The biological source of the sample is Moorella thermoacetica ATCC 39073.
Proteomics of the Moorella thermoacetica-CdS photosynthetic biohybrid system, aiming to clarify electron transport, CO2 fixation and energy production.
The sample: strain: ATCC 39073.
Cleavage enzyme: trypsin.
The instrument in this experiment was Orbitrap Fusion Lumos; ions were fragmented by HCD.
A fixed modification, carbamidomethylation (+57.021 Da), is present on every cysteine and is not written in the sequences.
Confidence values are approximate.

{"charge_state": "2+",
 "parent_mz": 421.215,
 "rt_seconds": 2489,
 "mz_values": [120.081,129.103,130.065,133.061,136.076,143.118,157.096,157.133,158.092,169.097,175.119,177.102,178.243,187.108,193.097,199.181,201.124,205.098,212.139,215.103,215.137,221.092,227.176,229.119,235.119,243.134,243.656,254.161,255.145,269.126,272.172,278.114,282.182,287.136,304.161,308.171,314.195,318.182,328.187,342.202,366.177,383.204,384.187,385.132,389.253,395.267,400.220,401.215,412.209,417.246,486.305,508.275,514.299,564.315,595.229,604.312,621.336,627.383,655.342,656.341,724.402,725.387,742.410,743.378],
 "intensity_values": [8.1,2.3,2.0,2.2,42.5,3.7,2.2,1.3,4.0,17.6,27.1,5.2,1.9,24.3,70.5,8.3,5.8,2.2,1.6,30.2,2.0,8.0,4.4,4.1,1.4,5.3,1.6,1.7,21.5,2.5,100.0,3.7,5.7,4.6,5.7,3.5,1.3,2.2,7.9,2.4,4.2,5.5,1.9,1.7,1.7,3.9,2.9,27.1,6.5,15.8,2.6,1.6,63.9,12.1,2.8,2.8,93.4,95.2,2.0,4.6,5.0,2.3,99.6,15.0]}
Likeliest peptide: GYGFIER (near certain, 99%)
Modified residues: none
Monoisotopic mass: 840.4130 Da
Bond coverage: 5 of 6
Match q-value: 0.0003
Residues the ladder does not order: G1-Y2
Explained peaks:
| m/z | ion |
|---|---|
| 175.12 | y(1) |
| 304.16 | y(2) |
| 417.25 | y(3) |
| 564.32 | y(4) |
| 621.34 | y(5) |
| 221.09 | b(2) |
| 278.11 | b(3) |
| 158.09 | y(1)-NH3 |
| 287.14 | y(2)-NH3 |
| 400.22 | y(3)-NH3 |
| 604.31 | y(5)-NH3 |
| 384.19 | y(6)-NH3^2 |
| 193.10 | a(2) |
| 412.21 | p-H2O^2 |
| 318.18 | int. GFI |
| 120.08 | F immonium |
| 136.08 | Y immonium |
Probably mixed in: VDLLEPR/2 at m/z 421.24, with b(2) 215.10, y(2) 272.17, b(3) 328.19, y(3) 401.22, y(4) 514.30, y(5) 627.38, y(6) 742.41